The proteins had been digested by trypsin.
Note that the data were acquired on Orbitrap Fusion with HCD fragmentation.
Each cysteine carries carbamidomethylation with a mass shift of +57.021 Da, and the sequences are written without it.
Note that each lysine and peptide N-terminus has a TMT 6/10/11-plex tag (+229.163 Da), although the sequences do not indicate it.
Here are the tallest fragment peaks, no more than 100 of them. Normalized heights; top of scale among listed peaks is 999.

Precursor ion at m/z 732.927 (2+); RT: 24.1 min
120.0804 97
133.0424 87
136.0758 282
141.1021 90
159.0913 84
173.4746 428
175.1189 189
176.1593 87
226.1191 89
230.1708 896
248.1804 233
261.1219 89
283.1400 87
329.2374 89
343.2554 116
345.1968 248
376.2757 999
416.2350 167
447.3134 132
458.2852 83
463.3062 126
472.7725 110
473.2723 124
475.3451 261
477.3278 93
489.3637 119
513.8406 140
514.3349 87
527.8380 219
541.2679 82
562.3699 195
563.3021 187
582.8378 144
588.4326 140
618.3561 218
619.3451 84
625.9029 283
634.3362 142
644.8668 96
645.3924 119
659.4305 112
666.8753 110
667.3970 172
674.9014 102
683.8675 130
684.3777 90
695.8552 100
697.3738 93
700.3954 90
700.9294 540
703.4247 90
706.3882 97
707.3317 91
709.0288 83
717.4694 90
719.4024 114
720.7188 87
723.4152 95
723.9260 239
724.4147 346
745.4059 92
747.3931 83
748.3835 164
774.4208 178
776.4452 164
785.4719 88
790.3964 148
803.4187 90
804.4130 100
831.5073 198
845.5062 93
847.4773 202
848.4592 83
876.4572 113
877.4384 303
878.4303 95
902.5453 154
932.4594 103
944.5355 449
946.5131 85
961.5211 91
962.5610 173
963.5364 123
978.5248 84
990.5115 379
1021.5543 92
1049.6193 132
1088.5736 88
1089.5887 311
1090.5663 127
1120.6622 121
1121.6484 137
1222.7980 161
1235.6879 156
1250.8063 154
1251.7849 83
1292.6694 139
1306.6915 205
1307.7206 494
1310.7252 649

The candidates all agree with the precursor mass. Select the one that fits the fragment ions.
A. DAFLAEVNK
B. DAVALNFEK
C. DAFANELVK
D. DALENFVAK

It is C, DAFANELVK.

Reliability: near certain, 99%
Marked peaks:
376.2757,y(1)
475.3451,y(2)
588.4326,y(3)
717.4694,y(4)
831.5073,y(5)
902.5453,y(6)
1049.6193,y(7)
1120.6622,y(8)
345.1968,b(1)
416.2350,b(2)
563.3021,b(3)
634.3362,b(4)
748.3835,b(5)
990.5115,b(7)
1089.5887,b(8)
723.9260,precursor-H2O 2+
724.4147,precursor-NH3 2+
120.0804,immonium F
230.1708,tag ion